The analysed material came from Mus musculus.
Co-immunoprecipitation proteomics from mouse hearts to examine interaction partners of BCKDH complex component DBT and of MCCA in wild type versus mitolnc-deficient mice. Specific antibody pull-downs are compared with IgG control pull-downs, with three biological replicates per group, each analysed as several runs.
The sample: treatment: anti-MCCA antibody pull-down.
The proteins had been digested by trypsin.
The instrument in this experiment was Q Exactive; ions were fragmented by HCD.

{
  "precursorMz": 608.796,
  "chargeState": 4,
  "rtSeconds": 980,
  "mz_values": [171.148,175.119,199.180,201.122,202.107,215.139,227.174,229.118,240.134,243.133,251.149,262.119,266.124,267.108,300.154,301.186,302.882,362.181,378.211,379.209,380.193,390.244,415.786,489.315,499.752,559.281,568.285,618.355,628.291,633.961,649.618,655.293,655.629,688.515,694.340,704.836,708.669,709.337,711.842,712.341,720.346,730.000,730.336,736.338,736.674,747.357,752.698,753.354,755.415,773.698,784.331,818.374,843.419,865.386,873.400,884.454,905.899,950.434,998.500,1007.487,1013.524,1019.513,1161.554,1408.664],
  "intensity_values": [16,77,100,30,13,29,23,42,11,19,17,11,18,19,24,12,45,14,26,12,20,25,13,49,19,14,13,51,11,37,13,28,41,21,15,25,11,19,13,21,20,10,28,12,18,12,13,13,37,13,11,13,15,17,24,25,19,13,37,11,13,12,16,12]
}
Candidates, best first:
* IIEIHQEM[Oxidation]FNYNEHEVSKR (near certain)
Taxon: Mus musculus | Precursor neutral mass: 2431.155 Da
Assigned peaks:
ion	m/z
y1	175.119
a2	199.180
b2	227.174
EIH-H2O internal	362.181
y6^2+	378.211
IHQ internal	379.209
EIH internal	380.193
y3	390.244
y4	489.315
y8^2+	499.752
y5	618.355
y15^3+	655.293
y15^3+ isotope	655.629
y11^2+	711.842
y11^2+ isotope	712.341
b18^3+	753.354
y6	755.415
y18^3+	773.698
y7	884.454
y8	998.500
y9	1161.554